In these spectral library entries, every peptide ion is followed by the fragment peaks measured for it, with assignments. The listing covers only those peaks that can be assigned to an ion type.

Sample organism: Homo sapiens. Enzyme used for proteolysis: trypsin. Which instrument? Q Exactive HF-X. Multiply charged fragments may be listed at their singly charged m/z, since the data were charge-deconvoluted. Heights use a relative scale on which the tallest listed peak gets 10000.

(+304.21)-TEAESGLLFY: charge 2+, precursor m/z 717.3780
120.081; 8594 <Imm-F>
136.076; 857 <Imm-Y>
145.061; 169 <SG internal>
182.081; 868 <y1>
201.087; 310 <EA internal>
227.175; 185 <LL internal>
233.165; 1075 <LF-28 internal>
258.145; 220 <SGL internal>
261.160; 548 <LF internal>
305.214; 889 <tag ion>
329.150; 1742 <y2>
406.262; 561 <b1>
535.306; 1658 <b2>
578.348; 232 <a3>
588.332; 272 <b3-18>
606.342; 2267 <b3>
707.391; 274 <a4>
735.386; 1674 <b4>
794.423; 144 <a5>
804.406; 1782 <b5-18>
822.418; 1056 <b5>
851.446; 257 <a6>
861.428; 2456 <b6-18>
879.439; 10000 <b6>
964.529; 1479 <a7>
974.514; 227 <b7-18>
992.523; 4158 <b7>
1077.614; 159 <a8>
1105.607; 218 <b8>
Certainty: 99%